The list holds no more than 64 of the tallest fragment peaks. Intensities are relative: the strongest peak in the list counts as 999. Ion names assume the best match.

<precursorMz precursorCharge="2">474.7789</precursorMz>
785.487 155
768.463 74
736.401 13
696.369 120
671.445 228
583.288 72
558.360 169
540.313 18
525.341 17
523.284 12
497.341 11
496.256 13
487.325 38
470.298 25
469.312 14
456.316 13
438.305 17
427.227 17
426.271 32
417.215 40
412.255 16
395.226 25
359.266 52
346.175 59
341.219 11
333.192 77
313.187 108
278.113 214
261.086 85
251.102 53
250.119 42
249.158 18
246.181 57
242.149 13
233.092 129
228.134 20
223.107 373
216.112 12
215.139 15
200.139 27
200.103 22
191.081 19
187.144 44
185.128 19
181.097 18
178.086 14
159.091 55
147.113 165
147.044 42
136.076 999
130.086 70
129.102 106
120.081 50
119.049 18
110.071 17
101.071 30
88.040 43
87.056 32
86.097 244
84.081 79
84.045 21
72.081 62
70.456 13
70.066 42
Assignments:
ion	m/z
imm. V	72.081
imm. Q-NH3	84.045
imm. K-NH3	84.081
imm. L/I	86.097
imm. N	87.056
imm. Q	101.071
y1-H2O+	129.102
y1-NH3+	130.086
imm. Y	136.076
y1+	147.113
int LA	185.128
int AQ	200.103
int NL-CO	200.139
int NL	228.134
int QL	242.149
y2+	246.181
a2+	250.119
b2-NH3+	261.086
b2+	278.113
int LAQ	313.187
int QLV	341.219
y3+	359.266
int AQLV	412.255
int LAQL	426.271
int NLAQ	427.227
y4-H2O+	469.312
y4-NH3+	470.298
y4+	487.325
y5+	558.360
y6+	671.445
y7-NH3+	768.463
y7+	785.487
Potential peptides:
- YNLAQLVK (confident)
Modifications: none
Formula: C44H73N11O12
Calculated mass: 947.5440 Da
Matched intensity: 69%
Bonds covered: 7 of 7
Residues the ladder does not order: none

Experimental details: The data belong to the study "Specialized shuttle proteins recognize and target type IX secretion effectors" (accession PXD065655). This one is from Flavobacterium johnsoniae. Sample details: strain: CJ1827 (streptomycin-resistant derivative of ATCC 17061); material: cell lysate; medium: Casitone Yeast Extract (CYE); extract: anti-GFP co-immunoprecipitation after DSSO cross-linking. Proteins were digested with trypsin. The instrument was Q Exactive Plus. Processing: isotope clusters collapsed and converted to charge 1; other peaks left as measured.